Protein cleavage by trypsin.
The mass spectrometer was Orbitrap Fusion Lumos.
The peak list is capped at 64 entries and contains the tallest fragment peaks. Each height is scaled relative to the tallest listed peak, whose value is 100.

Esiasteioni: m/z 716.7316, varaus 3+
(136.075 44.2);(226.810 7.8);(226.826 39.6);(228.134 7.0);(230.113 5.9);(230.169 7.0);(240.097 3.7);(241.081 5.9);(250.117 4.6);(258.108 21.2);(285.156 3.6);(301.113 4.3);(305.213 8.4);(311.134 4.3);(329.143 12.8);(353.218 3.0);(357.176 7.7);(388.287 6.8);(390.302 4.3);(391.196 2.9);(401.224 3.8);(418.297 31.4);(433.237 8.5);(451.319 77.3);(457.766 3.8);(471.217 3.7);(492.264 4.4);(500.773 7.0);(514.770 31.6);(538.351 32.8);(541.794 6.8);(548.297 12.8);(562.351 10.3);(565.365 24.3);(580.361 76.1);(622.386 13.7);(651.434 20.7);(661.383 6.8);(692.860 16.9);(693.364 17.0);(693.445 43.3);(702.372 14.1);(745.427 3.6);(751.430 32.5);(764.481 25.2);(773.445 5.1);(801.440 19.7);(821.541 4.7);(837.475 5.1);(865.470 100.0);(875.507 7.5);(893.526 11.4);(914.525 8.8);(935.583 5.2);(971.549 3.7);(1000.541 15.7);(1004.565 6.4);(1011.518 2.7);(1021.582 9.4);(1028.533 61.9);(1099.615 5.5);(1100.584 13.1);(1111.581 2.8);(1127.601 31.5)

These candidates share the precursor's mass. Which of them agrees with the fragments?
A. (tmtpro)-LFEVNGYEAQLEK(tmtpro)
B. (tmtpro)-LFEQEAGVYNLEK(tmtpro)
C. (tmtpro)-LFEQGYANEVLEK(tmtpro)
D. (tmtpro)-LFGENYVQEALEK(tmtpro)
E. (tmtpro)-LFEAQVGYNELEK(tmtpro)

D, (tmtpro)-LFGENYVQEALEK(tmtpro). How many b and y ions does each candidate match? 7 for A, 5 for B, 5 for C, 13 for D and 6 for E.

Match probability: 99%
What each peak is: [(136.08, "imm(Y)"), (228.13, "int VQ"), (230.11, "int QE-CO"), (240.10, "int QE-H2O"), (258.11, "int QE"), (301.11, "int GEN"), (305.21, "tag ion"), (311.13, "int QEA-H2O"), (329.14, "int QEA"), (357.18, "int VQE"), (390.30, "a1"), (391.20, "int YVQ"), (418.30, "b1"), (451.32, "y1"), (562.35, "y2-H2O"), (565.37, "b2"), (580.36, "y2"), (622.39, "b3"), (693.45, "y3"), (751.43, "b4"), (764.48, "y4"), (837.48, "a5"), (865.47, "b5"), (875.51, "y5-H2O"), (893.53, "y5"), (1000.54, "a6"), (1021.58, "y6"), (1028.53, "b6"), (1127.60, "b7")]
Looks chimeric with: (tmtpro)-NEPGVLGEINGLISK(tmtpro), charge 3, m/z 716.75; its peaks: y2 538.35, b2 548.30, y3 651.43, b4 702.37, b5 801.44, y5 821.54, b6 914.53, y6 935.58, b7 971.55, b8 1100.58